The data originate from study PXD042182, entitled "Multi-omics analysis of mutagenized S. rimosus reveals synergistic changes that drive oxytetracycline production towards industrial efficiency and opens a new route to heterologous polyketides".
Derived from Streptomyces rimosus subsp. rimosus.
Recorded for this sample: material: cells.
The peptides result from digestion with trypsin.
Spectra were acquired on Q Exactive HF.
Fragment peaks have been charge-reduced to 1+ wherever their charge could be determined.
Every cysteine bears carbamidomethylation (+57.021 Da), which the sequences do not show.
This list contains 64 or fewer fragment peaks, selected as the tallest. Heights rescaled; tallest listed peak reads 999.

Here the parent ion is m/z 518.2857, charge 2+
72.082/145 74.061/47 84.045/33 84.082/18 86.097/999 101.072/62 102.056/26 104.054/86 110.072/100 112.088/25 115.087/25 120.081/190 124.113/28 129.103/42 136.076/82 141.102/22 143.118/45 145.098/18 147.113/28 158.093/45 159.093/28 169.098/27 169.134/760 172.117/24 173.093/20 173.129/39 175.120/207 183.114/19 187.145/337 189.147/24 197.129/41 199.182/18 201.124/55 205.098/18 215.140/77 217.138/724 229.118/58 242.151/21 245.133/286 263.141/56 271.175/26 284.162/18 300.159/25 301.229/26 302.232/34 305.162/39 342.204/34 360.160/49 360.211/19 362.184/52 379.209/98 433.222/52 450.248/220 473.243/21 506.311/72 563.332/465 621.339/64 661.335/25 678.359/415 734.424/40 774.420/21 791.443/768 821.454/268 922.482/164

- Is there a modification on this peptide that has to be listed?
  No reportable modification.

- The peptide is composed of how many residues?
  It has 9 residues.

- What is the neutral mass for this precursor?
  1034.557 Da, i.e. (m/z − 1.00728) × 2.

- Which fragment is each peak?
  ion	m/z
y1	175.120
y3	379.209
y4	450.248
y5	563.332
y6	678.359
y7	791.443
y8	922.482
b2	245.133
b4	473.243
y1-17	158.093
y2-17	305.162
y3-17	362.184
y4-17	433.222
y6-17	661.335
y7-17	774.420
a2	217.138
internal LD-28	201.124
internal GF	205.098
internal LD	229.118
internal IAG	242.151
internal DIA	300.159
internal LDI	342.204
internal MLD	360.160
imm L/I	86.097
imm M	104.054
imm R-17	112.088
imm F	120.081

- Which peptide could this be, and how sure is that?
  LMLDIAGFR [high, 99%]